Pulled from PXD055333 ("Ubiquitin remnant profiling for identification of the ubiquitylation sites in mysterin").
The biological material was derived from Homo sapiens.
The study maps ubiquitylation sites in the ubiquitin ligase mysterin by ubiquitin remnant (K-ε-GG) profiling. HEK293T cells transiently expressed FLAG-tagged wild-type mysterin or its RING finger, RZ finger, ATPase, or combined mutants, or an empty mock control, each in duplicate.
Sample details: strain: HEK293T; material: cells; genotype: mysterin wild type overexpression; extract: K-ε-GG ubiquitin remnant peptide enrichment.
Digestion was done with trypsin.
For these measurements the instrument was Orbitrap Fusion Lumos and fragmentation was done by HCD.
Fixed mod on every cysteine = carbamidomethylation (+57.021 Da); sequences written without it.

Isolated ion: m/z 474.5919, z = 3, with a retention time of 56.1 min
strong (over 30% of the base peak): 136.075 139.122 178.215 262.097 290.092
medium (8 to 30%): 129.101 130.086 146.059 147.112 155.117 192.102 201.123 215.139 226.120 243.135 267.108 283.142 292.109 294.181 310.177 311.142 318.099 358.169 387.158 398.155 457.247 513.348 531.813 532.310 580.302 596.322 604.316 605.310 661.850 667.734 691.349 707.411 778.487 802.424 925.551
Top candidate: VMEHFIK(gg)LYK 99%
PTMs: a diglycine remnant of ubiquitin on K7
Molecular formula: C67H104N16O16S
Precursor mass error: +0.1 ppm
Matched intensity: 23%
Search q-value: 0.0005
Protein: Endoplasmic reticulum chaperone BiP (HSPA5, P11021)
Location: 262-271
Residues whose order the peaks leave open: I6-L8
What each peak is:
ion	m/z
y1-H2O	129.101
y1-NH3	130.086
immonium Y	136.075
y1	147.112
y2	310.177
y7^2	531.813
y7^2 13C	532.310
y8^2	596.322
y9^2	661.850
y5	778.487
y6	925.551